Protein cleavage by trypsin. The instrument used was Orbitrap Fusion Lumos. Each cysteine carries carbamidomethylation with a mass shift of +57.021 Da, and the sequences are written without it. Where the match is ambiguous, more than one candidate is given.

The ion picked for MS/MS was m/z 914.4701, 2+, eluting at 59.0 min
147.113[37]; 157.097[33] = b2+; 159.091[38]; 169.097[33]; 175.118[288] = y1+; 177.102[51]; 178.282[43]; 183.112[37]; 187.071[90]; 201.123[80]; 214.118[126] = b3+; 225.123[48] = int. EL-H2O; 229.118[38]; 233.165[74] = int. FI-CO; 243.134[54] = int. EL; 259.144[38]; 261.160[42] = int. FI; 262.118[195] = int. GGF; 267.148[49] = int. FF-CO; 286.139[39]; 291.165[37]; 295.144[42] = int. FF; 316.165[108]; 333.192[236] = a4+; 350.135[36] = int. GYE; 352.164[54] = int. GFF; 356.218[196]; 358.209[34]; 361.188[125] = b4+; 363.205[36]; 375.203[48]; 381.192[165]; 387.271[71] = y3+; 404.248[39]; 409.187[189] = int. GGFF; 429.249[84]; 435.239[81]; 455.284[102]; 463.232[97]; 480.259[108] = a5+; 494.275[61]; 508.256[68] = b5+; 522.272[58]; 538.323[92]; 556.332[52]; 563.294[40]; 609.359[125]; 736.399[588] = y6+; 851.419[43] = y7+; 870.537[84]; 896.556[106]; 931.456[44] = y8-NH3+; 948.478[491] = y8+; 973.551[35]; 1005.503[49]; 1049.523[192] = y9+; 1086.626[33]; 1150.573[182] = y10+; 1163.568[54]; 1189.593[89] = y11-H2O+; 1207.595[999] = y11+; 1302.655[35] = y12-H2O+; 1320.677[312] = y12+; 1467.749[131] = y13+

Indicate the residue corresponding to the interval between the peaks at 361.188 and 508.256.
The residue mass of phenylalanine (F) is 147.068, which matches the gap of 147.068.

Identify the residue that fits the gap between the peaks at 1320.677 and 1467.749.
The difference is 147.072, which corresponds to phenylalanine (F), residue mass 147.068.

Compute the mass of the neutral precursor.
Subtract 1.00728 from the m/z and multiply the result by 2: 1826.926 Da.

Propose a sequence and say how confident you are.
  VGGFFIGTTPN(deam)GYELVR, 0.99